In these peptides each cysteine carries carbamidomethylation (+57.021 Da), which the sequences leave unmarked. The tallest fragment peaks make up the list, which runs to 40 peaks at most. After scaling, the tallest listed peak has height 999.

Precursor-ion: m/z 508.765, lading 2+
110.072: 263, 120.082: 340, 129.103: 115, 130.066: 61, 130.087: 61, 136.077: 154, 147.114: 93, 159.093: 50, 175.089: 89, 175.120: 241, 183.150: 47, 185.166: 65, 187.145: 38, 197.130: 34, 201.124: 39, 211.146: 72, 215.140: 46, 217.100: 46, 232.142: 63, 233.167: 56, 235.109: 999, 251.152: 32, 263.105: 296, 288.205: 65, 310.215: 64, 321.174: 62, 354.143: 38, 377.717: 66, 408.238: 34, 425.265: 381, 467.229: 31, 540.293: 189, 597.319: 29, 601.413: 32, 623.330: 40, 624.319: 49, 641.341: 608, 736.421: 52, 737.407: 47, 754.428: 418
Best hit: DFLTDHLR
Certainty: 99%
PTMs: none
Theoretical neutral mass: 1015.5087 Da
Matched intensity: 78%
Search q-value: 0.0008
Interpreted peaks:
  110.072 immonium H
  120.082 immonium F
  175.120 y1
  187.145 LT-CO internal
  197.130 LT-H2O internal
  215.140 LT internal
  235.109 a2
  251.152 HL internal
  263.105 b2
  288.205 y2
  321.174 y5 2+
  354.143 TDH internal
  377.717 y6 2+
  408.238 y3-NH3
  425.265 y3
  467.229 LTDH internal
  540.293 y4
  623.330 y5-H2O
  624.319 y5-NH3
  641.341 y5
  736.421 y6-H2O
  754.428 y6

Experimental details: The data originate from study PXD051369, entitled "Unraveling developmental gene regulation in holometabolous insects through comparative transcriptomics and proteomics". The sample analysed here came from Bombyx mori. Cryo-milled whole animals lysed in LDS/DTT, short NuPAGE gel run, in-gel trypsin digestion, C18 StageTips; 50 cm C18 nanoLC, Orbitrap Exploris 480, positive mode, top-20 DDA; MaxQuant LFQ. Conditions of this sample: material: whole animal; time: egg, freshly laid (white); stage: egg. The peptides come from proteins digested with trypsin. Acquisition: HCD on Orbitrap Exploris 480.